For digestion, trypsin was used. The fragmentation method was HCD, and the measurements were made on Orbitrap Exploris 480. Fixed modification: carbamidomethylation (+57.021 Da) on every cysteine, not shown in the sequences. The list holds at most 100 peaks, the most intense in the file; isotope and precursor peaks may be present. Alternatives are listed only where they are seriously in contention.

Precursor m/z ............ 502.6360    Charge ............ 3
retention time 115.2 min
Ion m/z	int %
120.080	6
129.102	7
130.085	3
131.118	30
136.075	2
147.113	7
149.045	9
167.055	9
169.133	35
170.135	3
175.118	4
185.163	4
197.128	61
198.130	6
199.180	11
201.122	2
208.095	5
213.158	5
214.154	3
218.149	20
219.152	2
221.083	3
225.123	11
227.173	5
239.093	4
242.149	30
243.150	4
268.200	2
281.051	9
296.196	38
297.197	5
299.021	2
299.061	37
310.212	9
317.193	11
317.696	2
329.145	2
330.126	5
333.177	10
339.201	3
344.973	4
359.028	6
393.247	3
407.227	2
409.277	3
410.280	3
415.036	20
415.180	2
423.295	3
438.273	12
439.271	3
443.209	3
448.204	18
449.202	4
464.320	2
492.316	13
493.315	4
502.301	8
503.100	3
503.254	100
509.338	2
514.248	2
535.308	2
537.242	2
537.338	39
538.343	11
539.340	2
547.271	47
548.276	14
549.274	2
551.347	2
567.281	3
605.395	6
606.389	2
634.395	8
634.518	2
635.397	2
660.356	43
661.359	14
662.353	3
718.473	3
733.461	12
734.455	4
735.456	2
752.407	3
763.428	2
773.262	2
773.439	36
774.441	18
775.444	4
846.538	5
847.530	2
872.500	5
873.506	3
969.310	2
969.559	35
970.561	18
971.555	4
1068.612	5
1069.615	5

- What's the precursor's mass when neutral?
  Taking the proton mass 1.00728 off the m/z and then multiplying by 3 gives 1504.886 Da.

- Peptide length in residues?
  Residue count: 14.

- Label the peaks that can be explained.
  129.102 is y1-H2O, 130.085 is y1-NH3, 147.113 is y1, 169.133 is int. PV-CO, 170.135 is int. PV-CO isotope, 185.163 is int. VL-CO, 197.128 is int. PV, 198.130 is int. PV isotope, 199.180 is int. LI-CO, 201.122 is y2-NH3, 213.158 is int. VL, 214.154 is a2, 218.149 is y2, 219.152 is y2 isotope, 225.123 is b2-NH3, 227.173 is int. LI, 242.149 is b2, 243.150 is b2 isotope, 296.196 is int. PVV, 297.197 is int. PVV isotope, 310.212 is int. PVL, 333.177 is y3, 339.201 is b3, 393.247 is int. PVVP, 409.277 is int. VPVL, 423.295 is int. PVLI, 438.273 is b4, 448.204 is y4, 492.316 is int. PVVPV, 493.315 is int. PVVPV isotope, 537.338 is b5, 538.343 is b5 isotope, 547.271 is y5, 548.276 is y5 isotope, 634.395 is b6, 635.397 is b6 isotope, 660.356 is y6, 661.359 is y6 isotope, 733.461 is b7, 773.439 is y7, 774.441 is y7 isotope, 775.444 is y7 2nd isotope, 846.538 is b8, 872.500 is y8, 873.506 is y8 isotope, 969.559 is y9, 970.561 is y9 isotope

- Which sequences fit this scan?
  LQPVVPVLIVDDAK
Probability: 99%
Competing matches: none

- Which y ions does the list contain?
  y1, y2, y3, y4, y5, y6, y7, y8 and y9.

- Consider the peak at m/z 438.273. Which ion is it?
  The peak at m/z 438.273 is the ion b4, which here means the first 4 residues (LQPV), charge 1+.

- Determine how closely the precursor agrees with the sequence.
  Error in ppm: -0.2 (calculated m/z 502.6361).

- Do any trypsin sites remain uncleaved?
  No missed sites.